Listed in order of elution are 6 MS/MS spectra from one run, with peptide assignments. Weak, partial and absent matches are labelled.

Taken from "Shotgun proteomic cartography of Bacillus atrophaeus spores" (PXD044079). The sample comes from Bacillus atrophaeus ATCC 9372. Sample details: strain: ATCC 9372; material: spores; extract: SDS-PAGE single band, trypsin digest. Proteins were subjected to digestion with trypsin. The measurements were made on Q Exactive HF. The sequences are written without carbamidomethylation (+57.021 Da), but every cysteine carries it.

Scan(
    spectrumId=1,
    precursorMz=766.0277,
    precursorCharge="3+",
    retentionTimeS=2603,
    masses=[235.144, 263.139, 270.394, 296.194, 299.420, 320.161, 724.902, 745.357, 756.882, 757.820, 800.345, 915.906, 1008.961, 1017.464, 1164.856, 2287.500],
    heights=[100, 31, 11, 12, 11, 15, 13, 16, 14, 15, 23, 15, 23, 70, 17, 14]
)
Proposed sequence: YVGFNVQDETQNHKDMKDK, probability 60%
Neutral mass: 2295.061 Da
Identified fragments: 235.144 is a2; 263.139 is b2; 320.161 is b3; 800.345 is y13-NH3^2; 1008.961 is b17-H2O^2; 1017.464 is y17^2

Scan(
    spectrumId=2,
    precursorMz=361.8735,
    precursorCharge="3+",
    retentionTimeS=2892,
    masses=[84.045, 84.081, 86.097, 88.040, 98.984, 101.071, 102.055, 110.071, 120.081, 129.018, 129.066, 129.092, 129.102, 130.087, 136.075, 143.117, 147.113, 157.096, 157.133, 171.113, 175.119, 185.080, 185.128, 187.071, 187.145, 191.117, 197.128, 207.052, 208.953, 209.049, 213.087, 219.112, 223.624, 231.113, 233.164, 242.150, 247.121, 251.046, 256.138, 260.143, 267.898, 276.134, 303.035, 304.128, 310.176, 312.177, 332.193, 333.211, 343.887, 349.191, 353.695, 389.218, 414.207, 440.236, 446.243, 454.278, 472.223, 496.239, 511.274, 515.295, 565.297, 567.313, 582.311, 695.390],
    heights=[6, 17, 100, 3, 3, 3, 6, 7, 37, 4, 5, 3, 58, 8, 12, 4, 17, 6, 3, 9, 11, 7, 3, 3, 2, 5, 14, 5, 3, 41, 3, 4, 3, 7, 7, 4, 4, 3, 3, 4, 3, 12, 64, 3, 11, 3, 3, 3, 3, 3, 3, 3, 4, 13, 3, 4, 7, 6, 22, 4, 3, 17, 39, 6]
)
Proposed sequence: LGAFIAAGAHR, probability 99%
Monoisotopic mass: 1082.5985 Da
Bonds covered: 8 of 10
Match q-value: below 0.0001
Neutral mass: 1082.599 Da
Identified fragments: 86.097 is immonium L/I; 110.071 is immonium H; 120.081 is immonium F; 143.117 is a2; 171.113 is b2; 175.119 is y1; 242.150 is b3; 256.138 is y5^2; 276.134 is internal GAF; 312.177 is y2; 389.218 is b4; 440.236 is y4; 446.243 is b10-H2O^2; 511.274 is y5; 582.311 is y6; 695.390 is y7

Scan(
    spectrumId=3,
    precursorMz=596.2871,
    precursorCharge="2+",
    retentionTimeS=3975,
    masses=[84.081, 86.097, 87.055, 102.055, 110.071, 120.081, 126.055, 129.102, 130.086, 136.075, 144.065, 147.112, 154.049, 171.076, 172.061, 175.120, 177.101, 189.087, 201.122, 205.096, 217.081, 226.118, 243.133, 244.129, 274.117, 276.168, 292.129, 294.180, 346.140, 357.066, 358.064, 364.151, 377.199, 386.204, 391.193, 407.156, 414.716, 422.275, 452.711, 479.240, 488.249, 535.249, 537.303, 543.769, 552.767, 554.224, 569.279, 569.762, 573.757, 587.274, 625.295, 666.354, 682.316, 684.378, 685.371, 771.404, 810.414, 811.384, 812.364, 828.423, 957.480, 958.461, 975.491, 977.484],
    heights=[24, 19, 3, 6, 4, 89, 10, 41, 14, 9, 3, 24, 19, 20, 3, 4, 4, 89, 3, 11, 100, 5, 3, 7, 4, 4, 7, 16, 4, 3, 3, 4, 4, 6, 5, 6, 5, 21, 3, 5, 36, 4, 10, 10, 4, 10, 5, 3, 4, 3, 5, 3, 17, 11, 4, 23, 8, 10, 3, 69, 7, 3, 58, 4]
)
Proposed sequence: SEFGSFDKFK, probability 99%
Monoisotopic mass: 1190.5608 Da
Bonds covered: 8 of 9
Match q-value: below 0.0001
Neutral mass: 1190.560 Da
Identified fragments: 84.081 is immonium K-NH3; 102.055 is immonium E; 120.081 is immonium F; 129.102 is y1-H2O; 130.086 is y1-NH3; 147.112 is y1; 177.101 is internal FG-CO; 189.087 is a2; 205.096 is internal FG; 217.081 is b2; 244.129 is internal DK; 274.117 is internal FGS-H2O; 276.168 is y2-H2O; 292.129 is internal FGS; 294.180 is y2; 346.140 is b3-H2O; 364.151 is b3; 377.199 is y6-H2O^2; 386.204 is y6^2; 407.156 is internal GSFD; 414.716 is y7^2; 422.275 is y3; 479.240 is y8-H2O^2; 488.249 is y8^2; 537.303 is y4; 543.769 is y9-H2O^2; 552.767 is y9^2; 666.354 is y5-H2O; 771.404 is y6; 810.414 is y7-H2O; 828.423 is y7; 957.480 is y8-H2O; 958.461 is y8-NH3; 975.491 is y8

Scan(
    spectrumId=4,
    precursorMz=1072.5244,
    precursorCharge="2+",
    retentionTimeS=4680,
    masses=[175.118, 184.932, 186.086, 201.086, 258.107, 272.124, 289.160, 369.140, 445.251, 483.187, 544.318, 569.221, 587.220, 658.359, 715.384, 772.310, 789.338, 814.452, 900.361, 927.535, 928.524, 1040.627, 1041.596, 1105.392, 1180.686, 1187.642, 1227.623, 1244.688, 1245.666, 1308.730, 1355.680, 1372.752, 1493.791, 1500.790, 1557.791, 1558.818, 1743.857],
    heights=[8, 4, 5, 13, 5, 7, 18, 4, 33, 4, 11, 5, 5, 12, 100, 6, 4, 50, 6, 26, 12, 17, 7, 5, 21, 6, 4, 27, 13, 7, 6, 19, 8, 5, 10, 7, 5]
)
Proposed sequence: AEAEGEGQQGM[+15.9949]LLVGNVGVNR, probability 99%
Monoisotopic mass: 2143.0328 Da
Bonds covered: 17 of 20
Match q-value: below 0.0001
Neutral mass: 2143.034 Da
Identified fragments: 175.118 is y1; 186.086 is internal GQ; 201.086 is b2; 258.107 is internal AEG; 272.124 is b3; 289.160 is y2; 445.251 is y4; 544.318 is y5; 569.221 is b6-H2O; 587.220 is b6; 658.359 is y6; 715.384 is y7; 772.310 is b8; 814.452 is y8; 900.361 is b9; 927.535 is y9; 1040.627 is y10; 1187.642 is y11; 1244.688 is y12; 1308.730 is y13-CH4SO; 1372.752 is y13; 1500.790 is y14; 1557.791 is y15; 1743.857 is y17

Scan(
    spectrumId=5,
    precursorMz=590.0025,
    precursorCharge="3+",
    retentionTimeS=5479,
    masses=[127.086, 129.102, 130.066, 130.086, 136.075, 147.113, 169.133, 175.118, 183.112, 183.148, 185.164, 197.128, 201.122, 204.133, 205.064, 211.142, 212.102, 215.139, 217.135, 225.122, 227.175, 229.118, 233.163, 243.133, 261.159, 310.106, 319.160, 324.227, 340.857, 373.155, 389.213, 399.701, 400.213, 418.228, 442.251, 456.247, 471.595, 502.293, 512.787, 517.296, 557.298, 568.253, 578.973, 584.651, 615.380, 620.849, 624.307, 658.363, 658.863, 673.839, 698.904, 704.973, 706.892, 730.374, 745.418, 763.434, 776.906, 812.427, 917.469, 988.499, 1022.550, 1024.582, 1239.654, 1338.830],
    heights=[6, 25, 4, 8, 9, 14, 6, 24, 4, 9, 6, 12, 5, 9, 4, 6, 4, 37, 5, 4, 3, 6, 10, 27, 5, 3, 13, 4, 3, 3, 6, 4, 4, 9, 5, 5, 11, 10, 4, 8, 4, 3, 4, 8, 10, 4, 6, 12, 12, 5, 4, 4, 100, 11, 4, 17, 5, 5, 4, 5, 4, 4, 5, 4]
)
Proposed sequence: EIIPHRYPFLLVDR, probability 99%
Monoisotopic mass: 1766.9832 Da
Bonds covered: 7 of 13
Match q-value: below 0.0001
Neutral mass: 1766.986 Da
Identified fragments: 136.075 is immonium Y; 175.118 is y1; 183.148 is internal IP-CO; 211.142 is internal IP; 215.139 is a2; 225.122 is b2-H2O; 227.175 is internal II; 233.163 is internal FL-CO; 243.133 is b2; 261.159 is internal FL; 324.227 is internal IIP; 389.213 is y3; 471.595 is y11^3; 502.293 is y4; 615.380 is y5; 658.363 is y10^2; 658.863 is y10^2 isotope; 706.892 is y11^2; 745.418 is y6-NH3; 763.434 is y12^2

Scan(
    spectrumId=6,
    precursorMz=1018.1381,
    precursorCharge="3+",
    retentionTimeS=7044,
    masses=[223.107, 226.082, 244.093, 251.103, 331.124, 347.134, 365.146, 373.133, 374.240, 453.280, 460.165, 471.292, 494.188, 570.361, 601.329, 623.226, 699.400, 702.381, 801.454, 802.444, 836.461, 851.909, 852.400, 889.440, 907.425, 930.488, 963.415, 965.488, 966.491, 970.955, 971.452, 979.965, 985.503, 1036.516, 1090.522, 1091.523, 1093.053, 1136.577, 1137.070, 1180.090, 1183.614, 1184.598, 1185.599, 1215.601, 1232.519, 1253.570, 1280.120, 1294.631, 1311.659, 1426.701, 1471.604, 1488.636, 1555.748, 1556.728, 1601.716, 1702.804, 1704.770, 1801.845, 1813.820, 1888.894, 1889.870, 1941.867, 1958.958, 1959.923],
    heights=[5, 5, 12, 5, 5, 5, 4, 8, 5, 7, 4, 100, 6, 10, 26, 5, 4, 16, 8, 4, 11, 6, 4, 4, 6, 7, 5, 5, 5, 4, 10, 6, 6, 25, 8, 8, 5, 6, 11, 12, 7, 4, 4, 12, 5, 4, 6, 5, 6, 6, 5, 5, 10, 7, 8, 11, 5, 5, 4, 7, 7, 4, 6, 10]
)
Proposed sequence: YSNEEASSIIQQFEDQFAEHEVPGIGK, probability 90%
Monoisotopic mass: 3051.4098 Da
Bonds covered: 19 of 26
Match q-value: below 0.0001
Neutral mass: 3051.392 Da
Identified fragments: 223.107 is a2; 226.082 is internal NE-H2O; 244.093 is internal NE; 251.103 is b2; 331.124 is internal SNE; 347.134 is b3-H2O; 365.146 is b3; 373.133 is internal NEE; 374.240 is y4; 460.165 is internal SNEE; 471.292 is y5; 494.188 is b4; 570.361 is y6; 623.226 is b5; 699.400 is y7; 836.461 is y8; 851.909 is y15^2; 907.425 is y16-NH3^2; 963.415 is b9-H2O; 970.955 is y17-H2O^2; 971.452 is y17-NH3^2; 979.965 is y17^2; 1036.516 is y18^2; 1093.053 is y19^2; 1136.577 is y20^2; 1137.070 is y20^2 isotope; 1180.090 is y21^2; 1183.614 is y11; 1215.601 is y22^2; 1280.120 is y23^2; 1294.631 is y12-NH3; 1311.659 is y12; 1426.701 is y13; 1555.748 is y14; 1702.804 is y15; 1813.820 is y16-NH3